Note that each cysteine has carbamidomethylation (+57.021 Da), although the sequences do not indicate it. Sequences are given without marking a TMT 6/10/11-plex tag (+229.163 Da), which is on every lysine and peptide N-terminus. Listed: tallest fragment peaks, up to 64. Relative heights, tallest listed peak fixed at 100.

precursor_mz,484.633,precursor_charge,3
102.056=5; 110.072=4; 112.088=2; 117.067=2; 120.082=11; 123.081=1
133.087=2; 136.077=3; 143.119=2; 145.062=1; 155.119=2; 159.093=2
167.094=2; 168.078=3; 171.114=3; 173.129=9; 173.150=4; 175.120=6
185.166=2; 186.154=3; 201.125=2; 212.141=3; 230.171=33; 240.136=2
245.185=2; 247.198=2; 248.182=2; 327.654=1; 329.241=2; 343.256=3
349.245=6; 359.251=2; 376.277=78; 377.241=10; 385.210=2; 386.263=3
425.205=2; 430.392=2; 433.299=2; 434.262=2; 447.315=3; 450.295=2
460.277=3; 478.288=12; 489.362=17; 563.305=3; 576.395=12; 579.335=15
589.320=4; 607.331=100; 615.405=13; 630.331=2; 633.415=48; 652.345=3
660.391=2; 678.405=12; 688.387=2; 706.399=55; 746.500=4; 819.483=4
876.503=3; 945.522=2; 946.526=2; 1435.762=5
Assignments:
376.28: y1 +K
489.36: y2 +I
245.19: y2²⁺
576.40: y3 +S
633.42: y4 +G
746.50: y5 +I
377.24: b1 +F
478.29: b2 +T
607.33: b3 +E
706.40: b4 +V
819.48: b5 +I
876.50: b6 +G
359.25: y1-NH3
615.41: y4-H2O
460.28: b2-H2O
589.32: b3-H2O
688.39: b4-H2O
945.52: b7-H2O
349.25: a1
450.30: a2
579.34: a3
678.41: a4
117.07: int GS-CO
143.12: int IG-CO
145.06: int GS
171.11: int IG
173.13: int SI-CO
201.13: int SI
102.06: imm. E
120.08: imm. F
230.17: tag ion
946.53: b7-H2O M+1
Leading candidate: FTEVIGSIK 0.99
Molecular formula: C62[13C]8H116N12[15N]2O18; Calculated monoisotopic mass: 1450.8801 Da; Bonds covered: 8 of 8; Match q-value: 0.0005; Measured neutral mass: 1450.877 Da; Residues the ladder does not order: none

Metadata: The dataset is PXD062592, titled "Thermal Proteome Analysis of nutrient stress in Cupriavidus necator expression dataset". The sample derives from Cupriavidus necator H16. Recorded for this sample: strain: H16; material: cells. The sample was digested using trypsin. Tandem mass spectra were obtained on Q Exactive. The peak lists were processed by MaxQuant, which moves fragments of known charge to their 1+ m/z.